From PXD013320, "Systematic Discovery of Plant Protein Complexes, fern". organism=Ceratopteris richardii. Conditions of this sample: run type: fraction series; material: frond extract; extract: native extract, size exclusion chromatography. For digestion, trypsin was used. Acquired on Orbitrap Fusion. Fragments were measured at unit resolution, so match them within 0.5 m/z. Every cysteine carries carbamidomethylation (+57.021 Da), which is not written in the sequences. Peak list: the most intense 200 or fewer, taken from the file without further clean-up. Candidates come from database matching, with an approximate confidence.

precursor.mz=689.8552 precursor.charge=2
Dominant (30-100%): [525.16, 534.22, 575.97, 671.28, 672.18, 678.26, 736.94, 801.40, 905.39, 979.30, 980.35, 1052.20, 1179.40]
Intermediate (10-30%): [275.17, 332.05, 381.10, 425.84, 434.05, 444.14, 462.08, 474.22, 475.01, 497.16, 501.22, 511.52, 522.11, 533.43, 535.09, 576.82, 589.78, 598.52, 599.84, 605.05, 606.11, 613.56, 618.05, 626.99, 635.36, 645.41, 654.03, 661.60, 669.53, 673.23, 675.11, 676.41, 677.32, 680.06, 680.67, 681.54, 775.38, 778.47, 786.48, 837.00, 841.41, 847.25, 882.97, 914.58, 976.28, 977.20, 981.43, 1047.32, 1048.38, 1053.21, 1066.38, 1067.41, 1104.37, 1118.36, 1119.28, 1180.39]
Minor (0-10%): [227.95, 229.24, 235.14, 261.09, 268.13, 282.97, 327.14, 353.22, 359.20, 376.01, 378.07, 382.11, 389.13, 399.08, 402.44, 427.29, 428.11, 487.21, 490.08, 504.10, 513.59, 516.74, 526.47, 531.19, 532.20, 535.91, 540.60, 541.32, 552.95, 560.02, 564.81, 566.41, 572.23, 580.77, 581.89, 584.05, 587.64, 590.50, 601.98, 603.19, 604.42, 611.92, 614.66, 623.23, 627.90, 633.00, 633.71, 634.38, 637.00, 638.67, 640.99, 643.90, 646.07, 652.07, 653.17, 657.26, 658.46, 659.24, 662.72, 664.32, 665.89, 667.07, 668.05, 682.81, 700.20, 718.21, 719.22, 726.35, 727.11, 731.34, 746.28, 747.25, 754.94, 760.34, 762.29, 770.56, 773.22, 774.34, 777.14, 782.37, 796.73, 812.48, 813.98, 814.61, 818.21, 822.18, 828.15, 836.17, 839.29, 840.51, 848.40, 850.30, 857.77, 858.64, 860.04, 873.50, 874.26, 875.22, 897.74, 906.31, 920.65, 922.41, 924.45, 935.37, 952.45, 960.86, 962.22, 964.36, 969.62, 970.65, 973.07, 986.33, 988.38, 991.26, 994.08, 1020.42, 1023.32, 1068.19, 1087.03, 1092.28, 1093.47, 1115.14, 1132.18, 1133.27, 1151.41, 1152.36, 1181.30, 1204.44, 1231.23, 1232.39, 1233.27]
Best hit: IFAAEEIMDLAR, 0.90
Elemental formula: C61H99N15O19S; Calculated monoisotopic mass: 1377.6962 Da; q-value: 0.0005; Observed mass: 1377.696 Da; Order taken from the database: I1-F2, L10-A11
What each peak is:
b8: 905.39
precursor-H2O^2: 680.67
y10: 1118.36
y7: 847.25
y5: 605.05
y4: 474.22
b3: 332.05
y9: 1047.32
y10 iso1: 1119.28
y8: 976.28
y5 iso1: 606.11
b8 iso1: 906.31
b7: 774.34
y7 iso1: 848.40
b11: 1204.44
y3: 359.20
b9: 1020.42
b2: 261.09
y6-H2O: 700.20
a5: 504.10
b5: 532.20
y6: 718.21